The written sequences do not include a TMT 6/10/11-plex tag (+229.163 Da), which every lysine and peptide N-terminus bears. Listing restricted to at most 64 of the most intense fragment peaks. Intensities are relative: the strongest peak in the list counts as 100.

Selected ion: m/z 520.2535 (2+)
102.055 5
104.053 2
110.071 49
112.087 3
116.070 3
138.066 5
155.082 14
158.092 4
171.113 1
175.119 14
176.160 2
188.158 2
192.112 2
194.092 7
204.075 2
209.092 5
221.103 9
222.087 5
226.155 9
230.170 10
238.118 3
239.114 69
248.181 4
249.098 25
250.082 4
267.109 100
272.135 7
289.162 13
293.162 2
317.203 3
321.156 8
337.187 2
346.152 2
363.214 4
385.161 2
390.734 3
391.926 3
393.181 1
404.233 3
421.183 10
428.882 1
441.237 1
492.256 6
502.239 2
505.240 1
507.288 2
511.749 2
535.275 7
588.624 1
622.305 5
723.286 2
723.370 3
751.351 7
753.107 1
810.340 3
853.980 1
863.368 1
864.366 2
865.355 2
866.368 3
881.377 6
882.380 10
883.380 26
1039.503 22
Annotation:
ion	m/z
precursor	1039.503
y1	175.119
y2	289.162
cleaved tag	230.170
b5	751.351
b3	535.275
y2-NH3	272.135
Imm-E	102.055
b4	622.305
y1-NH3	158.092
Imm-R-NH3	112.087
b1	317.203
b2	404.233
a3	507.288
precursor-NH3^2+	511.749
Imm-M	104.053
y4	505.240
Best candidate: SSMSENR (prob. 85%)
Mods: only the fixed ones
Molecular formula: C37[13C]4H71N12[15N]O16S
Calculated monoisotopic mass: 1038.4967 Da
Error: -4.1 ppm
Intensity explained: 21%
From protein: IQ motif and SEC7 domain-containing protein 1 (Iqsec1, Q8R0S2)
Location: 158-164
Species: Mus musculus
Precursor neutral mass: 1038.492 Da

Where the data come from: Sample organism: Mus musculus. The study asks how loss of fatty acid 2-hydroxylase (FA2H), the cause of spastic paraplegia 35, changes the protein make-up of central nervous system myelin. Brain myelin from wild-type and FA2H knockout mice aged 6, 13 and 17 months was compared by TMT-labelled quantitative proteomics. Recorded for this sample: material: brain myelin; mixed conditions: wild type and FA2H knockout at 6, 13 and 17 months. Protein digestion was performed with trypsin. Run on LTQ Orbitrap Velos. Where isotope peaks gave a fragment's charge, it was converted to its singly charged m/z.